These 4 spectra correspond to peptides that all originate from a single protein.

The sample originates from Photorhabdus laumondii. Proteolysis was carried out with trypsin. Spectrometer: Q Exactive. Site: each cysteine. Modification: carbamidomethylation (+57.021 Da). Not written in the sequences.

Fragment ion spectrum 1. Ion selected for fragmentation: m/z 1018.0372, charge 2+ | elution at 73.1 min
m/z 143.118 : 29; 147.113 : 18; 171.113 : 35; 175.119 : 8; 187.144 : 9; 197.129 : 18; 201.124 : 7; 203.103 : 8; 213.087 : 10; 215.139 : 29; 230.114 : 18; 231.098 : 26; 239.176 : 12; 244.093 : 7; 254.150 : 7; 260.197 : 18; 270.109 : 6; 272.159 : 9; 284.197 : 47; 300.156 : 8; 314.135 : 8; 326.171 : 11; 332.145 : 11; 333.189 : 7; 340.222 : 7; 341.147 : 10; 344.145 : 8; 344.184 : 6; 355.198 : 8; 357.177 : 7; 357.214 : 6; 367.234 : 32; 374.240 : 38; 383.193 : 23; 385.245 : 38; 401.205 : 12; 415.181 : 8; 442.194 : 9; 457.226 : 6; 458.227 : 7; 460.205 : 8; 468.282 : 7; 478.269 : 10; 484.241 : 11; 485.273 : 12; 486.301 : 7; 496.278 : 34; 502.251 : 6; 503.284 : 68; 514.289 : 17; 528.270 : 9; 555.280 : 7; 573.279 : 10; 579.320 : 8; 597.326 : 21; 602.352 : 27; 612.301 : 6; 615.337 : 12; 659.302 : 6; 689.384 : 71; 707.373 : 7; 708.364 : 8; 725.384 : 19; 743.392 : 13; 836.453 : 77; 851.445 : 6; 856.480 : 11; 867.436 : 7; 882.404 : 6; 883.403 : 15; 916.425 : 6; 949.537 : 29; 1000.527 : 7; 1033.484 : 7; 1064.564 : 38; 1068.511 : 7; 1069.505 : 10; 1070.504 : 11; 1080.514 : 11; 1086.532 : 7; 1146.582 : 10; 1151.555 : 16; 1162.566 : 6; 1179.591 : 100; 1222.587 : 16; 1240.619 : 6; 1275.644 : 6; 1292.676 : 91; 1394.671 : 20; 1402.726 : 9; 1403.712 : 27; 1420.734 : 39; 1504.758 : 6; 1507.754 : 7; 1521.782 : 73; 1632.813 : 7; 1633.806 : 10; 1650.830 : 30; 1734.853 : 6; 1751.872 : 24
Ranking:
#1 GLLTETQLDDIFSVENLK - 99%
Peak identities: y10 (1179.591) | y11 (1292.676) | y7 (836.453) | y13 (1521.782) | y6 (689.384) | y4 (503.284) | b3 (284.197) | y12 (1420.734) | y3 (374.240) | y9 (1064.564) | b4 (385.245) | b2 (171.113) | b5-H2O (496.278) | b4-H2O (367.234) | y14 (1650.830) | a2 (143.118) | internal-LT (215.139) | y8 (949.537) | y12-NH3 (1403.712) | y5 (602.352) | internal-TE (231.098) | y15 (1751.872) | b6-H2O (597.326) | b7-H2O (725.384) | y1 (147.113) | internal-TQ (230.114) | internal-LT-H2O (197.129) | y2 (260.197) | b5 (514.289) | b7 (743.392) | y4-H2O (485.273) | b6 (615.337) | internal-TET (332.145) | b8 (856.480) | b10-NH3+i (1070.504) | internal-LTE-H2O (326.171) | y14-NH3 (1633.806) | internal-TE-H2O (213.087) | b10-NH3 (1069.505) | internal-LT-CO (187.144) | y12-H2O (1402.726) | internal-TE-CO (203.103) | internal-TETQ (460.205) | internal-TET-H2O (314.135) | internal-LDD (344.145) | y14-H2O (1632.813) | internal-TQLD (458.227) | b10 (1086.532) | internal-QLD (357.177) | y15-H2O^2 (867.436) | internal-EN (244.093) | y13-NH3 (1504.758) | y3-NH3 (357.214) | y11-NH3 (1275.644) | y15-NH3 (1734.853) | internal-LTE (344.184) | y10-NH3 (1162.566) | internal-LDDI (457.226)

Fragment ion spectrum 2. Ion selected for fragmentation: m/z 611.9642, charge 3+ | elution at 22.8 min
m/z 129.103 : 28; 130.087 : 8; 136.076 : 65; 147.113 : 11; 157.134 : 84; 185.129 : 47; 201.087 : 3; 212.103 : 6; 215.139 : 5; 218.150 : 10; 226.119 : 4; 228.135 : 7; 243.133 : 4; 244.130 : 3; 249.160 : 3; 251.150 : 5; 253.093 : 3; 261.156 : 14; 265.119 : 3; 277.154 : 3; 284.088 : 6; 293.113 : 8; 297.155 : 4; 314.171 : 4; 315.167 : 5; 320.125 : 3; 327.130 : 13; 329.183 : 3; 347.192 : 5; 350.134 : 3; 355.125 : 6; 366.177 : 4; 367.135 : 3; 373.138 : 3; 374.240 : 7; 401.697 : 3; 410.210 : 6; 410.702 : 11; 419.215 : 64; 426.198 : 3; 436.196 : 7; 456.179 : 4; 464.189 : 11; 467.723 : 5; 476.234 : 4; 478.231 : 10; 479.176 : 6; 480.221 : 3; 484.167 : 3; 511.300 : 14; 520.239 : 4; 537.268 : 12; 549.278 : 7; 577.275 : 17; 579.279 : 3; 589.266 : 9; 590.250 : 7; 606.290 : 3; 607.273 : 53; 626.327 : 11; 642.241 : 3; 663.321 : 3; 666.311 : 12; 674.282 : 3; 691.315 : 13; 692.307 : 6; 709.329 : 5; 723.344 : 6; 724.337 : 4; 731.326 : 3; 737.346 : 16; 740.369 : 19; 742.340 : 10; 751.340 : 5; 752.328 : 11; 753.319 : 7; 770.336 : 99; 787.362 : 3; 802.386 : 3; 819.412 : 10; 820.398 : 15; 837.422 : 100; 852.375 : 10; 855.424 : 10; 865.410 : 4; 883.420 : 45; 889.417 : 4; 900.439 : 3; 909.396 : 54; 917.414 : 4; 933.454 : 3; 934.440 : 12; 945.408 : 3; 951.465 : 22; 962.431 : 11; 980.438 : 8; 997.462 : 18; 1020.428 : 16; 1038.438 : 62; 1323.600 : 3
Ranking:
#1 KGEYEYLNPNDHLNK - 99%
Peak identities: y7 (837.422) | b6 (770.336) | Imm-Y (136.076) | y7^2 (419.215) | b5 (607.273) | b7 (883.420) | y1-H2O (129.103) | y8 (951.465) | y6 (740.369) | b8 (997.462) | internal-PNDHL (577.275) | y7-NH3 (820.398) | y2 (261.156) | y4 (511.300) | internal-PNDHLN (691.315) | internal-PND (327.130) | y8-NH3 (934.440) | y1 (147.113) | y5 (626.327) | internal-PNDH (464.189) | y7-NH3^2 (410.702) | b6-H2O (752.328) | y7-H2O (819.412) | a6 (742.340) | b4 (478.231) | a7 (855.424) | b5-H2O (589.266) | y1-NH3 (130.087) | b8-NH3 (980.438) | internal-EY (293.113) | y3 (374.240) | internal-LN (228.135) | b5-NH3 (590.250) | y7-H2O^2 (410.210) | internal-PNDHLN+i (692.307) | internal-NP (212.103) | internal-GEYE (479.176) | y6-NH3 (723.344) | internal-HL (251.150) | y8-NH3^2 (467.723) | b3 (315.167) | internal-EYLN (520.239) | internal-DHL (366.177) | b3-H2O (297.155) | internal-YEY (456.179) | y8^2 (476.234) | y6-NH3+i (724.337) | b7-H2O (865.410) | b13^2 (787.362) | internal-GEY (350.134) | internal-NDHL (480.221) | internal-NDH (367.135) | precursor-NH3^3 (606.290) | internal-YL-CO (249.160) | internal-EY-CO (265.119) | internal-YL (277.154) | y2-NH3 (244.130) | a5 (579.279) | y8-H2O (933.454) | internal-DH (253.093)

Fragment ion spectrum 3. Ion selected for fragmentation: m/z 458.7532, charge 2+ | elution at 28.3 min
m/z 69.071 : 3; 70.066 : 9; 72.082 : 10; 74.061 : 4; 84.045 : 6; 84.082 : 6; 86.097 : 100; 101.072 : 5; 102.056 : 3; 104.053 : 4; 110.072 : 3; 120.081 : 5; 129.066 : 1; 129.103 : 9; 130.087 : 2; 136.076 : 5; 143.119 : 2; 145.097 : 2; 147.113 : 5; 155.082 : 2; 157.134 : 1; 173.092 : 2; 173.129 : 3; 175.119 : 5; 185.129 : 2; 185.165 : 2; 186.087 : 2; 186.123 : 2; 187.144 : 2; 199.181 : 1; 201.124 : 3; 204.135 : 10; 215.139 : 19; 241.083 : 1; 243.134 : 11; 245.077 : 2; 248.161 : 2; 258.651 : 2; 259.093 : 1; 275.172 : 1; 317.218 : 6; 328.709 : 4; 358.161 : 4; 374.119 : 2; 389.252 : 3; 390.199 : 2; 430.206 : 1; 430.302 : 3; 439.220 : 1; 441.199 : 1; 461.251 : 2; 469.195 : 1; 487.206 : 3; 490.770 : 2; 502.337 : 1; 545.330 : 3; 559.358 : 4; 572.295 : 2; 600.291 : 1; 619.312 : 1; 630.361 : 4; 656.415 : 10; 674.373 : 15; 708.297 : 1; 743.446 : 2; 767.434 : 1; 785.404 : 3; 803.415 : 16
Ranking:
#1 IEEDLLGK - 99%
Peak identities: Imm-L/I (86.097) | a2 (215.139) | y7 (803.415) | y6 (674.373) | b2 (243.134) | y2 (204.135) | y1-H2O (129.103) | y3 (317.218) | Imm-K-NH3 (84.082) | Imm-E-H2O (84.045) | y1 (147.113) | internal-EDL (358.161) | Imm-E (102.056) | y5 (545.330) | y7-H2O (785.404) | y4 (430.302) | b4 (487.206) | y1-NH3 (130.087) | internal-EED (374.119) | a5 (572.295) | internal-ED (245.077) | y2-H2O (186.123) | b4-H2O (469.195) | b5 (600.291) | internal-EE-H2O (241.083) | internal-EE (259.093)

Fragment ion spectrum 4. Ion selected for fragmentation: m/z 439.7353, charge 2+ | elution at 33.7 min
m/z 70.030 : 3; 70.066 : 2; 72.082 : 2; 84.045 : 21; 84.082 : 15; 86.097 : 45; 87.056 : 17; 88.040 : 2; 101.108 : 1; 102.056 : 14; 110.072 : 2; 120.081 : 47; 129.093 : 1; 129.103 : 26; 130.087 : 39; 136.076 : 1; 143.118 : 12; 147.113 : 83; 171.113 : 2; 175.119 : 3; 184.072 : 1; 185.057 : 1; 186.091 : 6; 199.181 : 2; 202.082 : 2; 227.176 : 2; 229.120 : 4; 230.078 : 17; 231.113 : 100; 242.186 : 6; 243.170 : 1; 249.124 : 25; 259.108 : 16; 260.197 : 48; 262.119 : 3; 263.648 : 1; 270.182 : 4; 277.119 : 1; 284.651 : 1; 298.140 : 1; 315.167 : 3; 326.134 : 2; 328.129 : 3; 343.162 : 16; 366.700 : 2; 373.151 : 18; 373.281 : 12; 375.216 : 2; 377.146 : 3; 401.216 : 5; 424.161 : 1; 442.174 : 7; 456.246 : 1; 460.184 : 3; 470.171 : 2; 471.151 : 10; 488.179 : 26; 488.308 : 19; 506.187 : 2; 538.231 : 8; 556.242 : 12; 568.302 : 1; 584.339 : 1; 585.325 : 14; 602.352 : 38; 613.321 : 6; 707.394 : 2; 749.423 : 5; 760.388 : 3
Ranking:
#1 EFNDILK - 99%
Peak identities: y1 (147.113) | y2 (260.197) | Imm-F (120.081) | Imm-L/I (86.097) | y1-NH3 (130.087) | y5 (602.352) | y1-H2O (129.103) | b4-H2O (488.179) | a2 (249.124) | Imm-E-H2O (84.045) | y4 (488.308) | b3-H2O (373.151) | Imm-N (87.056) | internal-ND (230.078) | internal-NDI (343.162) | b2-H2O (259.108) | Imm-K-NH3 (84.082) | a1 (102.056) | y5-NH3 (585.325) | y3 (373.281) | y2-H2O (242.186) | y6 (749.423) | internal-DI (229.120) | internal-FND (377.146) | internal-FN (262.119) | y6^2 (375.216) | internal-ND-CO (202.082) | y6-NH3^2 (366.700) | internal-IL (227.176) | internal-IL-CO (199.181) | b4 (506.187) | Imm-D (88.040) | b2 (277.119) | y5-H2O (584.339) | Imm-K (101.108) | internal-NDIL (456.246) | y2-NH3 (243.170)

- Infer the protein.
  Aspartate ammonia-lyase (aspA, A0A6L9JN08).

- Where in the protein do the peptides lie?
  IEEDLLGK (7-14), KGEYEYLNPNDHLNK (126-140), EFNDILK (180-186), GLLTETQLDDIFSVENLK (446-463).

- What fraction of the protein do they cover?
  48 of the 474 residues, or 10%.